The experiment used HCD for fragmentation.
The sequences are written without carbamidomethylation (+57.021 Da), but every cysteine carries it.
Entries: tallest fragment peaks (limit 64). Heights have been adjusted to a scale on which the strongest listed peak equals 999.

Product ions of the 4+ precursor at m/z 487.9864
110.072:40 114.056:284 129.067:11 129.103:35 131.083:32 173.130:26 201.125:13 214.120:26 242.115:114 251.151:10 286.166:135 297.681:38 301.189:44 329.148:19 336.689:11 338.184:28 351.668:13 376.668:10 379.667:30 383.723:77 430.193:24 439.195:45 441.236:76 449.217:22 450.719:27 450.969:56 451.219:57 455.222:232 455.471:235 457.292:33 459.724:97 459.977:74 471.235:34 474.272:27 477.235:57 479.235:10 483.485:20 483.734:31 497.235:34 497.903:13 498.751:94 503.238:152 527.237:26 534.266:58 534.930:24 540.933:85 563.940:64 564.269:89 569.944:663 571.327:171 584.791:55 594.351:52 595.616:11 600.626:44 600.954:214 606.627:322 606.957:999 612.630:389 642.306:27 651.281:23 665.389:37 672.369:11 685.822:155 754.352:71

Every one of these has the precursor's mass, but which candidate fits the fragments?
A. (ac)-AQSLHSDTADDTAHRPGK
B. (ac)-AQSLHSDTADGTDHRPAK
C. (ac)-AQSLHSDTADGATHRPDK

A = (ac)-AQSLHSDTADDTAHRPGK. Compare the matched b and y ions: 20 for A, 14 for B and 14 for C.

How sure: 99%
Matched peaks:
m/z 110.072: H immonium
m/z 114.056: b1
m/z 129.103: y1-H2O
m/z 173.130: SL-CO internal
m/z 201.125: SL internal
m/z 214.120: a2
m/z 242.115: b2
m/z 251.151: LH internal
m/z 297.681: y5++
m/z 301.189: y3
m/z 329.148: b3
m/z 338.184: SLH internal
m/z 383.723: y7++
m/z 441.236: y8++
m/z 457.292: y4
m/z 459.724: y17++++
m/z 459.977: y17++++ isotope
m/z 483.485: parent-H2O++++
m/z 483.734: parent-NH3++++
m/z 498.751: y9++
m/z 503.238: y14+++
m/z 534.266: y10++
m/z 540.933: y15+++
m/z 569.944: y16+++
m/z 584.791: y11++
m/z 594.351: y5
m/z 612.630: y17+++
m/z 642.306: y12++
m/z 665.389: y6
m/z 685.822: y13++
m/z 754.352: y14++